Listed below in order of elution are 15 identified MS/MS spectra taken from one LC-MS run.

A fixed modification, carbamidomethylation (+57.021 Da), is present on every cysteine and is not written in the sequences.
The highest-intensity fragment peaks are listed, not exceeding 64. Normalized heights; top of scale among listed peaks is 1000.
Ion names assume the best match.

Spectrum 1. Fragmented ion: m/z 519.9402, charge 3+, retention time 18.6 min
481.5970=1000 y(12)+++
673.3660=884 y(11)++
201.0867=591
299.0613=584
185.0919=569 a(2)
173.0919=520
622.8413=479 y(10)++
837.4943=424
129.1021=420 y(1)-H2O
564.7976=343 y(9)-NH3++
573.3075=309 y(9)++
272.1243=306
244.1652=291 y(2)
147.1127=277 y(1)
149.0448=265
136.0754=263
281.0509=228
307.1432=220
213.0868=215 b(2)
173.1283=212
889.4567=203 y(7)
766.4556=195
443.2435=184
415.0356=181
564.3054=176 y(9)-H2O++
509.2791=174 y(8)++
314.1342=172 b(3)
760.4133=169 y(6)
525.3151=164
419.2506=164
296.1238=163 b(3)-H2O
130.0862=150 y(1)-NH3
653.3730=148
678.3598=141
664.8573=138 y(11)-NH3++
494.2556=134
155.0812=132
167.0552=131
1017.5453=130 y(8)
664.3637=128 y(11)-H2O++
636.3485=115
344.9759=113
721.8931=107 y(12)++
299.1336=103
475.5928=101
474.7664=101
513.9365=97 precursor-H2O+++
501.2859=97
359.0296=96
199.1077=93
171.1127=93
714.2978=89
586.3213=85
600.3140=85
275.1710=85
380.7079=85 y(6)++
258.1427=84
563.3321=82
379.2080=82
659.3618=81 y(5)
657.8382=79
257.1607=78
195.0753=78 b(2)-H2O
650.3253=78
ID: DPTVQKETCRVPK - confident
Precursor error: +0.4 ppm
Measured neutral mass: 1556.799 Da
Apparently also in the isolation window: AEALQHIQK (2+), giving b(2) (201.0867); b(3) (272.1243); y(2) (275.1710); y(4) (525.3151); b(6) (650.3253); y(5) (653.3730); y(6) (766.4556); y(7) (837.4943)

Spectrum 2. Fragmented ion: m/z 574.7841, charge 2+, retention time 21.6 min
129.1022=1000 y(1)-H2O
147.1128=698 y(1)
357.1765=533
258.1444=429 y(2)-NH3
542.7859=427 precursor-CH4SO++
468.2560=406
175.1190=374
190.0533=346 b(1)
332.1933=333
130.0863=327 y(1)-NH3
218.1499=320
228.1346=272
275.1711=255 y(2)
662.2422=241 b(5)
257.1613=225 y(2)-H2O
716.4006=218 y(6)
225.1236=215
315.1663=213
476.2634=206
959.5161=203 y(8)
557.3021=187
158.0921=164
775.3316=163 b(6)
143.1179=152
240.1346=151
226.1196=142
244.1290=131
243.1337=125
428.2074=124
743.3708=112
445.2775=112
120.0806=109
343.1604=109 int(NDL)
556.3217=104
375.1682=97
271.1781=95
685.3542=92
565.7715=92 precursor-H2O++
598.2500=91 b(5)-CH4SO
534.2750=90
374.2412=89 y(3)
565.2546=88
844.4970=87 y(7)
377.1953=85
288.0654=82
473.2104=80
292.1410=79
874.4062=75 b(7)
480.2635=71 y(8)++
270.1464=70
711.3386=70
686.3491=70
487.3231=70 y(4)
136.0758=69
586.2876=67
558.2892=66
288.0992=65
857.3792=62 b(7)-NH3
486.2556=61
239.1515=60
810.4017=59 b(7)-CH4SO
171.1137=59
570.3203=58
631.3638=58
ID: (+42.01)-M(+15.99)DKNDLVQK - confident
Precursor error: -0.6 ppm
Measured neutral mass: 1147.554 Da

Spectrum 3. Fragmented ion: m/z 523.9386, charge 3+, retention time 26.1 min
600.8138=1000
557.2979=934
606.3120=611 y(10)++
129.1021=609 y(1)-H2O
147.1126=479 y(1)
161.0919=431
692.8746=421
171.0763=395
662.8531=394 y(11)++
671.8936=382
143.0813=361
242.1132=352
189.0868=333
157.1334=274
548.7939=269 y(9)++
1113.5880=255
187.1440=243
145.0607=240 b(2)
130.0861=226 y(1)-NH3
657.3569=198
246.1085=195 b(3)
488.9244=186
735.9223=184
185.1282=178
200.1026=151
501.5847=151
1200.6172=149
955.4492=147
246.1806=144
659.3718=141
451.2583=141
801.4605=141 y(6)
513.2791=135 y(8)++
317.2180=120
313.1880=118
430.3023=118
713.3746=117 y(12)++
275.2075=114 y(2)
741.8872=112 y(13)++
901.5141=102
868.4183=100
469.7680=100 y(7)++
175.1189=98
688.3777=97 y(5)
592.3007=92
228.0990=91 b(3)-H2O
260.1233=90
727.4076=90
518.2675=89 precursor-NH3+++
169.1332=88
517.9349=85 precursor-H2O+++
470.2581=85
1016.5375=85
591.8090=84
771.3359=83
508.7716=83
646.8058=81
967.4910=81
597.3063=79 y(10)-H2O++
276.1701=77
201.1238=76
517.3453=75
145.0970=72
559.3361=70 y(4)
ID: SGTLDASHLEHFKK - confident
Precursor error: -0.5 ppm
Measured neutral mass: 1568.794 Da

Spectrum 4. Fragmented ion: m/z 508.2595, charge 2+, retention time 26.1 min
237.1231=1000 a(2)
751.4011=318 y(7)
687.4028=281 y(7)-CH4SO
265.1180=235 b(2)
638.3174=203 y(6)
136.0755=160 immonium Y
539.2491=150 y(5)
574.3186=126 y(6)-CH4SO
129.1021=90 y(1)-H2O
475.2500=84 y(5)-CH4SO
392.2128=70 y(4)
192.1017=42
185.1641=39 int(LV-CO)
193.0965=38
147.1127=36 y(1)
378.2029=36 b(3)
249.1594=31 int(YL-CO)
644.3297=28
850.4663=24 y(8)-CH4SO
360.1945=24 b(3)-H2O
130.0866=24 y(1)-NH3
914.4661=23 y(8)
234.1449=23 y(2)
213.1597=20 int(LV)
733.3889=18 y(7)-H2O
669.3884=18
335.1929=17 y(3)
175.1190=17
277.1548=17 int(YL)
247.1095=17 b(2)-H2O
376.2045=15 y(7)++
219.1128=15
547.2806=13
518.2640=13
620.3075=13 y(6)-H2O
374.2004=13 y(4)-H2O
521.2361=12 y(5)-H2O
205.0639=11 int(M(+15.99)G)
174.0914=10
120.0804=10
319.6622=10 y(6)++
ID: TYLVM(+15.99)GTSK - confident
Precursor error: -1.1 ppm
Measured neutral mass: 1014.504 Da

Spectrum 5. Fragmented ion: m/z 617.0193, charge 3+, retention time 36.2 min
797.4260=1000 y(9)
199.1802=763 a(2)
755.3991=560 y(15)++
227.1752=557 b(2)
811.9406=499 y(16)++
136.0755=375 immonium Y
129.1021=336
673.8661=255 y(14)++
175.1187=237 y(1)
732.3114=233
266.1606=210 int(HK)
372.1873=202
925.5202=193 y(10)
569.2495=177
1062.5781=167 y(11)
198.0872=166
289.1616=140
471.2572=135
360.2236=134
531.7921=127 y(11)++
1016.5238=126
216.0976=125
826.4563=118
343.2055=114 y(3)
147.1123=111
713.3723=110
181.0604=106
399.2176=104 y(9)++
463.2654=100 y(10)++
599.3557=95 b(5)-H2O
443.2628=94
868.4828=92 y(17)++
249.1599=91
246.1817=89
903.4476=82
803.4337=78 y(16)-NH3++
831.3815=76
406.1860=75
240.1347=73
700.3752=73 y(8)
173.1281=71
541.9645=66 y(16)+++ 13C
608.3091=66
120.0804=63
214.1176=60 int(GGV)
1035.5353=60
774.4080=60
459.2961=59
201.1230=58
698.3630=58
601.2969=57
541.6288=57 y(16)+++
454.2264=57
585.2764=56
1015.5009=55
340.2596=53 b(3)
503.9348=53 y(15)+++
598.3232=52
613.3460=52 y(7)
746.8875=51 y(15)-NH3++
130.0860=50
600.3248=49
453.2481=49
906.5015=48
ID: LLIYNGIHKPSGGGVPAR - confident
Precursor error: -0.5 ppm
Measured neutral mass: 1848.036 Da

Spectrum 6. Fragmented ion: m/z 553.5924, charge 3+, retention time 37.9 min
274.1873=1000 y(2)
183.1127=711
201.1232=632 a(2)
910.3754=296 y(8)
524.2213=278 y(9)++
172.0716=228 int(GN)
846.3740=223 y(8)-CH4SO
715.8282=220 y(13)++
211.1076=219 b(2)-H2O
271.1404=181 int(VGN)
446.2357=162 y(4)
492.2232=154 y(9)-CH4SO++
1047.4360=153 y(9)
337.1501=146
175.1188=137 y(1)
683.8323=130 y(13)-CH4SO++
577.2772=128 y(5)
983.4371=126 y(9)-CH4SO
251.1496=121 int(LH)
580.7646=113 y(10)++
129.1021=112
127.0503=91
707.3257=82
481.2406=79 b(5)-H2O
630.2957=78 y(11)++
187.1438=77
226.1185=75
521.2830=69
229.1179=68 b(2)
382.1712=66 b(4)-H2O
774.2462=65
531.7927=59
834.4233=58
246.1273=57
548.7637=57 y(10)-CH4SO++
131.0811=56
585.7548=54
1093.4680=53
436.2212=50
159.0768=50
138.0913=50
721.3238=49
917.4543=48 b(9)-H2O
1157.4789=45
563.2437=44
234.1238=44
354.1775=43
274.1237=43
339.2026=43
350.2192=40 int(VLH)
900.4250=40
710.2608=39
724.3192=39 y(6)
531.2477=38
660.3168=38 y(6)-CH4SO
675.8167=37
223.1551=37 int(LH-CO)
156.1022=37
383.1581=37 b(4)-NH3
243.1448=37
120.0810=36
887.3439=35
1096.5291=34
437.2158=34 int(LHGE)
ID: EVGNVLHGEM(+15.99)MGDVR - confident
Precursor error: +0.1 ppm
Measured neutral mass: 1657.755 Da

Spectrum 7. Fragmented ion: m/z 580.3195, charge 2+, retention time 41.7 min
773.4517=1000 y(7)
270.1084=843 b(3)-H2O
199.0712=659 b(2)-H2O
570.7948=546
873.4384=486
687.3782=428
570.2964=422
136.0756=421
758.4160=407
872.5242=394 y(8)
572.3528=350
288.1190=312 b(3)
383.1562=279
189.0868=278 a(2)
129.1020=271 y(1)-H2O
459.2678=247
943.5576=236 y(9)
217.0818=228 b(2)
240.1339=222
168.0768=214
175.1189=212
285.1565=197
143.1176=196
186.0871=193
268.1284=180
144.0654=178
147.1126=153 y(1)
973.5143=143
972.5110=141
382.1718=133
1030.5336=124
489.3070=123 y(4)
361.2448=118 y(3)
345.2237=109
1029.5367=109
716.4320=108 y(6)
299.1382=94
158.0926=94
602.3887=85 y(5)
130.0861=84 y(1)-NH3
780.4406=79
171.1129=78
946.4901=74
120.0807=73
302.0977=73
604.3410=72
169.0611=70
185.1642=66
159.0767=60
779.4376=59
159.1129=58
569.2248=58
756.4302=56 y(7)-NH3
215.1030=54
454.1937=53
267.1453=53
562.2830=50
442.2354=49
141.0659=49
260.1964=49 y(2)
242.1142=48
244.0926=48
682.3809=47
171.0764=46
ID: DTAVGNIQTLK - confident
Precursor error: -0.0 ppm
Measured neutral mass: 1158.624 Da
Apparently also in the isolation window: QGVDADINGLR (2+), giving y(1) (175.1189); b(2) (186.0871); b(3) (285.1565); y(3) (345.2237); y(4) (459.2678); y(5) (572.3528); y(6) (687.3782); y(7) (758.4160); y(8) (873.4384); y(9) (972.5110); y(10) (1029.5367)

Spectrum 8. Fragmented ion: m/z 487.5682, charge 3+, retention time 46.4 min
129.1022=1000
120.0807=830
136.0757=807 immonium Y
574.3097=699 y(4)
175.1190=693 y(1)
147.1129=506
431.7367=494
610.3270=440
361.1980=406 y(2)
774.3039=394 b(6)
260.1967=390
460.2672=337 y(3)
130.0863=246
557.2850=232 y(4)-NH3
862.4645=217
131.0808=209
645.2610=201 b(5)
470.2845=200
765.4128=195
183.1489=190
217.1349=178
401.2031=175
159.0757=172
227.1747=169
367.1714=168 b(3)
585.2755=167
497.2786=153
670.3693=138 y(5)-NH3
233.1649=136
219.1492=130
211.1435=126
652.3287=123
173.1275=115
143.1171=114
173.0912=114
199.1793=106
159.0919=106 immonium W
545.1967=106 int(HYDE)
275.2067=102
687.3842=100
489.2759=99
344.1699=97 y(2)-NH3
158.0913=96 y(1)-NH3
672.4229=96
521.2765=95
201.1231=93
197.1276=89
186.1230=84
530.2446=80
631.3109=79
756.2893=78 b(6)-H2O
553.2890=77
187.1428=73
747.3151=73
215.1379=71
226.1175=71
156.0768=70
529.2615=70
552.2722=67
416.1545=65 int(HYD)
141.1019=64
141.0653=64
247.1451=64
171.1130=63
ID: TQHYDELNVWR - confident
Precursor error: -1.1 ppm
Measured neutral mass: 1459.683 Da

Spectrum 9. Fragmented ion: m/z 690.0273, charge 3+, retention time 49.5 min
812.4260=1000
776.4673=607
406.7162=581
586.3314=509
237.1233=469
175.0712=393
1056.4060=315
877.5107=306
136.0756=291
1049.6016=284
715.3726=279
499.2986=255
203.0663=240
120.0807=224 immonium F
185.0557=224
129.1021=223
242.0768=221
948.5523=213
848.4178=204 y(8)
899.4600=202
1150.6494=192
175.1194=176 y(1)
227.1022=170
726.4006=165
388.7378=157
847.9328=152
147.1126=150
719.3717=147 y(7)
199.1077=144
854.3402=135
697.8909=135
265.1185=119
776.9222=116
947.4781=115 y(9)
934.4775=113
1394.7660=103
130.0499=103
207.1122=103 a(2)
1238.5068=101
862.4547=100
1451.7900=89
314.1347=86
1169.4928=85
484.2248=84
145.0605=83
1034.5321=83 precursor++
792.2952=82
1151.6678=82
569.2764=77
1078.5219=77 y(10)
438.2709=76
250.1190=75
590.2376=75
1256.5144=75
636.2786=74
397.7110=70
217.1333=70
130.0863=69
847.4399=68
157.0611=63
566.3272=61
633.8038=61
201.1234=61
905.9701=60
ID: SFFRPNKLMVEGTDATVR - probable
Precursor error: +1.4 ppm
Measured neutral mass: 2067.060 Da

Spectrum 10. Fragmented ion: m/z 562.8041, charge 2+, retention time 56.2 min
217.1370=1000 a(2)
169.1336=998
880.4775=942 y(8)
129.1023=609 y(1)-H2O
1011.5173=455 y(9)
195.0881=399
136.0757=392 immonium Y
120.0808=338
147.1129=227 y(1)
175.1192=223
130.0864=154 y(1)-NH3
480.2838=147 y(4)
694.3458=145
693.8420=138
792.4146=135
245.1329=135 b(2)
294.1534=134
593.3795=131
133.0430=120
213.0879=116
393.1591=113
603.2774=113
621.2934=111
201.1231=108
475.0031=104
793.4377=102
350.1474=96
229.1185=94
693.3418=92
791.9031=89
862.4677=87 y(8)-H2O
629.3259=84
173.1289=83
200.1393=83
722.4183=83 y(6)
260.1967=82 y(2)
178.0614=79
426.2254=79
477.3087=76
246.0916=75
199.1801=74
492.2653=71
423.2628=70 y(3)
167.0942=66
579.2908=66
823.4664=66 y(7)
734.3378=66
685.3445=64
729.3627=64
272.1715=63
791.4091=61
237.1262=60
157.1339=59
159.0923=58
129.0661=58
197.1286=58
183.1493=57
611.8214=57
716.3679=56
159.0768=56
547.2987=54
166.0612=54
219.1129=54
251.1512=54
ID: IMGTELGYIK - confident
Precursor error: -1.0 ppm
Measured neutral mass: 1123.594 Da

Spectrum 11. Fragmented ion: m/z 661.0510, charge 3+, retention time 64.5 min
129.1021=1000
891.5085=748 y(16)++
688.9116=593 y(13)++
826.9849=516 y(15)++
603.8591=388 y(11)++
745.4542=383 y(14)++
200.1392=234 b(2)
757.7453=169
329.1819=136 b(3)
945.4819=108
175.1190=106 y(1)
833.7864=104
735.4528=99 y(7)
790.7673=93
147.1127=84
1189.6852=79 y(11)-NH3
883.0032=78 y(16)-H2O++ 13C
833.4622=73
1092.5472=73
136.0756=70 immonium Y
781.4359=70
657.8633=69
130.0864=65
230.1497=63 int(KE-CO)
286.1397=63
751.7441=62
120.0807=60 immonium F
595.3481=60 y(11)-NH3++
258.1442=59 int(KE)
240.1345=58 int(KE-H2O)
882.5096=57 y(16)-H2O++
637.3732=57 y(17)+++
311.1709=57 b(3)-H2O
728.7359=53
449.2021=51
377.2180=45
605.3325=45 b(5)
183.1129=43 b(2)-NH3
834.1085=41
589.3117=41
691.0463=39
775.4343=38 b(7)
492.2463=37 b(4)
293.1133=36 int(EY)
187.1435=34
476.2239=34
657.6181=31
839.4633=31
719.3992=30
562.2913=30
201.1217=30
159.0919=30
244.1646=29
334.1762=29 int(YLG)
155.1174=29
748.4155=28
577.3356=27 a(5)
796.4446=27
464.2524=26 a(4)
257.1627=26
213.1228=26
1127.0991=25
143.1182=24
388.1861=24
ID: AKEYLGIPFARPPVGPLR - probable
Precursor error: +0.1 ppm
Measured neutral mass: 1980.131 Da

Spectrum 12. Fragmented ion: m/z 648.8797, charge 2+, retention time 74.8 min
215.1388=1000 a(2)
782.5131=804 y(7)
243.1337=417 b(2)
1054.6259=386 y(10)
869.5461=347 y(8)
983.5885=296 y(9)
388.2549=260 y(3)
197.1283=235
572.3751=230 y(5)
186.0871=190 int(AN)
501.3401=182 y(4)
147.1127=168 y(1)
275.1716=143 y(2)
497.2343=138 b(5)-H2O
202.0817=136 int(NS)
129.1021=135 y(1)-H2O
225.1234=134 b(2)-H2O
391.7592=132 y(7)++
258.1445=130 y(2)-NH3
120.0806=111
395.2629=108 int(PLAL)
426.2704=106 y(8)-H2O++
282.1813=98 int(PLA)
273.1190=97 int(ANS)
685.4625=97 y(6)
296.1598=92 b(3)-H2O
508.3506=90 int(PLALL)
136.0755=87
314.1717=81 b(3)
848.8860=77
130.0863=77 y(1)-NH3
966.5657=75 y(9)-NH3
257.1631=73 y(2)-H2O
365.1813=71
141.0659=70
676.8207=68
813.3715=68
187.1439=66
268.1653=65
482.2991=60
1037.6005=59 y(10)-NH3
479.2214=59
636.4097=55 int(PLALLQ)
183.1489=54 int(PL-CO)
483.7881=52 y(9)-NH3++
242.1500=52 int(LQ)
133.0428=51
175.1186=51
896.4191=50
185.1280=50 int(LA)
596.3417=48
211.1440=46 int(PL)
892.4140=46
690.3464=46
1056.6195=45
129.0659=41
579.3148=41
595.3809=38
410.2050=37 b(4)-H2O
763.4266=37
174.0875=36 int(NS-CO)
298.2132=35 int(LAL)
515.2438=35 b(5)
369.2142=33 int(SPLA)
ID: ELANSPLALLQK - confident
Precursor error: -0.0 ppm
Measured neutral mass: 1295.745 Da

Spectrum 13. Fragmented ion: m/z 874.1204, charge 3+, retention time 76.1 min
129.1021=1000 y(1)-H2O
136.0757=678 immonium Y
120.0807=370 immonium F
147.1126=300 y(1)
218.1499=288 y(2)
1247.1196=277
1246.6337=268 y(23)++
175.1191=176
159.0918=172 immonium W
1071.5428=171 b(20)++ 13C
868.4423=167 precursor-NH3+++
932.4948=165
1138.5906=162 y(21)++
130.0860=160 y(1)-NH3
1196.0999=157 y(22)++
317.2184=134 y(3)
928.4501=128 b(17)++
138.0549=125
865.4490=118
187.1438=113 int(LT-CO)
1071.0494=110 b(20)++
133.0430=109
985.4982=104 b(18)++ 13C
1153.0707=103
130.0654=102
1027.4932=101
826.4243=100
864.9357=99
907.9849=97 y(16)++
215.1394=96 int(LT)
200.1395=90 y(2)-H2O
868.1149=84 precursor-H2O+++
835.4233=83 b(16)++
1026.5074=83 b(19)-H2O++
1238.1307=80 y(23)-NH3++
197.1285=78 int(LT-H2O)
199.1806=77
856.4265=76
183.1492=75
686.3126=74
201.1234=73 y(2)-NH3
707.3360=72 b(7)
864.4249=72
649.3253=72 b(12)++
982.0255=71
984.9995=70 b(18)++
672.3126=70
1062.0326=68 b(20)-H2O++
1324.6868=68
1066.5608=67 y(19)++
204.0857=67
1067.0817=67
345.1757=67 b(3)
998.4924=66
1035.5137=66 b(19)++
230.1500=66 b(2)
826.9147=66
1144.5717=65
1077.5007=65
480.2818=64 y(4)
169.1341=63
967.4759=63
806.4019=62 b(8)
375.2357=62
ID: KTDGSFAVFTSRPSSTWLTAYVAK - confident
Precursor error: +2.3 ppm
Measured neutral mass: 2619.339 Da

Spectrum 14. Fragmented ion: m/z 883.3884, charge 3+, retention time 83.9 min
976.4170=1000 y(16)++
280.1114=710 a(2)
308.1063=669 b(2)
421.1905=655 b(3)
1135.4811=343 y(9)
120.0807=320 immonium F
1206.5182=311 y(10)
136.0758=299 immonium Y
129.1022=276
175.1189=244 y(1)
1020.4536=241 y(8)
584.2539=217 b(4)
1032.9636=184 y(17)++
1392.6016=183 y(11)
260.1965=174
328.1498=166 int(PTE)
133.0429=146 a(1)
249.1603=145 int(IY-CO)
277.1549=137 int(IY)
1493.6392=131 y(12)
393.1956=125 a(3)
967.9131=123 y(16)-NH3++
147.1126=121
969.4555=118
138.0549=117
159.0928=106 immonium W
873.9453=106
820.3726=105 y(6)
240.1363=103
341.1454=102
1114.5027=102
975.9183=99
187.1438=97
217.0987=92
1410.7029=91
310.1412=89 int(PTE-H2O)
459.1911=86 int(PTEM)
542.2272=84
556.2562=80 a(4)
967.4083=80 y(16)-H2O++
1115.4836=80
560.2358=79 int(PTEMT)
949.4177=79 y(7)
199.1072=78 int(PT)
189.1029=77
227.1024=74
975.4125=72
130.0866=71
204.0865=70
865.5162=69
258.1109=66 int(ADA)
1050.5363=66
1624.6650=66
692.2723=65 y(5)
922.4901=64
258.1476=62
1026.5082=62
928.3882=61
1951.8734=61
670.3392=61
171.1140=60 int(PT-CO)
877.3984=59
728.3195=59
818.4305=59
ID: CFIYIPTEMTWADAEKNCQDR - confident
Precursor error: -2.7 ppm
Measured neutral mass: 2647.143 Da

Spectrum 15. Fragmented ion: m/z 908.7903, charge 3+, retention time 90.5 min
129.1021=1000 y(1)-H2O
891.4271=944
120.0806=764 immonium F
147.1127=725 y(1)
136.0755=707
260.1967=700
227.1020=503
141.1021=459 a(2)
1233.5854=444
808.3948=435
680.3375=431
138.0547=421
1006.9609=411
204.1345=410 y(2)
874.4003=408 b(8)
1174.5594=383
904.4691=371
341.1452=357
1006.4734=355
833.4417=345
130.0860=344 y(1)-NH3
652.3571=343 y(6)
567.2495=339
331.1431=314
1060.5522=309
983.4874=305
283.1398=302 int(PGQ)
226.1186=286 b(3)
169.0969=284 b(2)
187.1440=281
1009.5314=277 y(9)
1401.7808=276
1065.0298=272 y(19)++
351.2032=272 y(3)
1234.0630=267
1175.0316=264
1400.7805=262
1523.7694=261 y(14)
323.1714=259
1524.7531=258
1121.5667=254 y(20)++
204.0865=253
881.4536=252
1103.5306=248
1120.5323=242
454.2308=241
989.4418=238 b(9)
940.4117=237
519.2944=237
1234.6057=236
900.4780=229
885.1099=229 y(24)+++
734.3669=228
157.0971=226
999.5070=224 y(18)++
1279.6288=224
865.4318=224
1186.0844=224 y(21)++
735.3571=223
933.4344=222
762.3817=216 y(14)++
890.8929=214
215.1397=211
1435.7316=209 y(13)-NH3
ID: APGQELMFDLVASNNKEEVSLTFGK - confident
Precursor error: +0.5 ppm
Measured neutral mass: 2723.349 Da

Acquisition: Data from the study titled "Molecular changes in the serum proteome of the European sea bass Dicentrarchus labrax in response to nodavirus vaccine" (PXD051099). Sample origin: Dicentrarchus labrax. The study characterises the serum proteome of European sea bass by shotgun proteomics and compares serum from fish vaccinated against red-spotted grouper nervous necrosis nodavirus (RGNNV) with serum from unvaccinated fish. Sample conditions: material: blood serum. Protease for the digest: trypsin. The peptides were measured on Orbitrap Exploris 480.